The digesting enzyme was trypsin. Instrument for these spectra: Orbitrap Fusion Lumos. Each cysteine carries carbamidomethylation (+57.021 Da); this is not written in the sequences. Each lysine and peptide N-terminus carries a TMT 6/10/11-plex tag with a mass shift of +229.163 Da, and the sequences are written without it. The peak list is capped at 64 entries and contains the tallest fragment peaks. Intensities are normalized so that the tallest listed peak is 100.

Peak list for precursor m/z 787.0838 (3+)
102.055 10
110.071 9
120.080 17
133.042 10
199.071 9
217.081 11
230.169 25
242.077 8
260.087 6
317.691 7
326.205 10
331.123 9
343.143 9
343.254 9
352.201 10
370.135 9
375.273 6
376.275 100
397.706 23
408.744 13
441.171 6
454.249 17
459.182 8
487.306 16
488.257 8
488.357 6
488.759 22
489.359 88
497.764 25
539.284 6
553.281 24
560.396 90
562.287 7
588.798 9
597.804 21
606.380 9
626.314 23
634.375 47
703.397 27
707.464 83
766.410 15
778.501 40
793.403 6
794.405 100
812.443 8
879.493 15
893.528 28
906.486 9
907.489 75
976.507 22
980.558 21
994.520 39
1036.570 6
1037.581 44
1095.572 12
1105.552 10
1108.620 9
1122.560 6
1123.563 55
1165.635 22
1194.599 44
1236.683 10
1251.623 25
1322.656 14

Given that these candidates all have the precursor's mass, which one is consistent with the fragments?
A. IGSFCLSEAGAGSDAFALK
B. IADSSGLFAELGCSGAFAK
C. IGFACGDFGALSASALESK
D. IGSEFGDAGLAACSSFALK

Answer: A, IGSFCLSEAGAGSDAFALK. Matched b and y ions per candidate: 21 for A, 2 for B, 2 for C and 6 for D.

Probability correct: 0.99
Assigned peaks: 102.055 is Imm-E | 120.080 is Imm-F | 133.042 is Imm-C(cam) | 199.071 is internal SE-18 | 217.081 is internal SE | 230.169 is intact tag | 242.077 is internal GSD-18 | 260.087 is internal GSD | 331.123 is internal AGSD | 343.254 is b1 | 376.275 is y1 | 487.306 is b3 | 489.359 is y2 | 560.396 is y3 | 606.380 is a4 | 634.375 is b4 | 707.464 is y4 | 766.410 is a5 | 778.501 is y5 | 794.405 is b5 | 879.493 is a6 | 893.528 is y6 | 907.489 is b6 | 976.507 is b7-18 | 980.558 is y7 | 994.520 is b7 | 1037.581 is y8 | 1095.572 is a8 | 1105.552 is b8-18 | 1108.620 is y9 | 1123.563 is b8 | 1165.635 is y10 | 1194.599 is b9 | 1236.683 is y11 | 1251.623 is b10 | 1322.656 is b11